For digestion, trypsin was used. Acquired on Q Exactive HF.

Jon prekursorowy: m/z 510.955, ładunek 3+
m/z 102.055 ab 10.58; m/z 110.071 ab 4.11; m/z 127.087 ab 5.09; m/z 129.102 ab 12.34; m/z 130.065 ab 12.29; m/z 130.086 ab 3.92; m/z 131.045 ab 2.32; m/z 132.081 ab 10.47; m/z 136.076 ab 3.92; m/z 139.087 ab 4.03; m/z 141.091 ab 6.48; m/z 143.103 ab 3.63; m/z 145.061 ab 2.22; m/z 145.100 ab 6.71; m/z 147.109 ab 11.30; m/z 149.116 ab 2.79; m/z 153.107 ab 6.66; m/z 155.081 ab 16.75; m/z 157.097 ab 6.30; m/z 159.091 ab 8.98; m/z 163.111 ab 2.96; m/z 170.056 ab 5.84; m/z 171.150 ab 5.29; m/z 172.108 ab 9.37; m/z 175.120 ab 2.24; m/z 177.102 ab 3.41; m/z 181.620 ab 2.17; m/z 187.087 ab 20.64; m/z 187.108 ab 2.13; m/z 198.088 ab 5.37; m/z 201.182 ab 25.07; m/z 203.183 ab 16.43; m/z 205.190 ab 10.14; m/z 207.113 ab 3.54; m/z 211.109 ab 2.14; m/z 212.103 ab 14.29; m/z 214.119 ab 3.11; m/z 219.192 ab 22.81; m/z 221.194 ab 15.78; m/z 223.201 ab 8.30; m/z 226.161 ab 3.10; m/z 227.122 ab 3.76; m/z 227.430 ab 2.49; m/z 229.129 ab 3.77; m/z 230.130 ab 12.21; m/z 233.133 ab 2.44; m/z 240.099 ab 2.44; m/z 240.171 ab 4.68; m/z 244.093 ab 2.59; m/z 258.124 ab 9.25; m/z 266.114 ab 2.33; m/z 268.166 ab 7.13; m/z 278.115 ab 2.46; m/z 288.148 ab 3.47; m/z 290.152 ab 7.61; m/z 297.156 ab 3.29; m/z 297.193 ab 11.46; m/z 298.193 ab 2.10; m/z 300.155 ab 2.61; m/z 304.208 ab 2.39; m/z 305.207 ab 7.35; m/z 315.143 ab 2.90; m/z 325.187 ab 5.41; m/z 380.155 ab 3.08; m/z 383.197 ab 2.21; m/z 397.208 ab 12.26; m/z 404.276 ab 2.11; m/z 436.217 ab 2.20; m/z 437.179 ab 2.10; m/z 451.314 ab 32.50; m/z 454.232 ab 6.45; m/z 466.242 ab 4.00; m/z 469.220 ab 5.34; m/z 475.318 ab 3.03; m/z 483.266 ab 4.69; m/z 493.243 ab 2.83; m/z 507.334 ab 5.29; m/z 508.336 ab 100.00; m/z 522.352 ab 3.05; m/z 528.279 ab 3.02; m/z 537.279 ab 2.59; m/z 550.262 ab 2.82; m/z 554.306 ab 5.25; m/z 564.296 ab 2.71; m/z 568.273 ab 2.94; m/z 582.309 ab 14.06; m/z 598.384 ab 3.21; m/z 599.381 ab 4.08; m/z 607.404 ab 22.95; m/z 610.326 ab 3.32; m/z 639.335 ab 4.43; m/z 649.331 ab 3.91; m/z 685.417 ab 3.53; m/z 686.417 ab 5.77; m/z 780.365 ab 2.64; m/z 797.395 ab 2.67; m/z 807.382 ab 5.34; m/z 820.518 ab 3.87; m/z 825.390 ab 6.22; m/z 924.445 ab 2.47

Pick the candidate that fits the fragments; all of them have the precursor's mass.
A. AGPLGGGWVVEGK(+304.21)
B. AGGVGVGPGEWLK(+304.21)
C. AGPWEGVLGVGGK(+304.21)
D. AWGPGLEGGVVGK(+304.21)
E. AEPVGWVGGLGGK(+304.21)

Option D, AWGPGLEGGVVGK(+304.21).

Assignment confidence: confident, 99%
Fragment ions: 102.055 is immonium E; 159.091 is immonium W; 212.103 is GPG internal; 214.119 is GGV internal; 226.161 is y1^2+; 230.130 is a2; 244.093 is EGG internal; 258.124 is b2; 268.166 is PGL internal; 300.155 is GLE internal; 304.208 is y3^2+; 315.143 is b3; 325.187 is GPGL internal; 397.208 is PGLE internal; 451.314 is y1; 454.232 is PGLEG internal; 469.220 is b5; 508.336 is y2; 554.306 is a6; 564.296 is b6-H2O; 582.309 is b6; 607.404 is y3; 797.395 is a9; 807.382 is b9-H2O; 820.518 is y6; 825.390 is b9; 924.445 is b10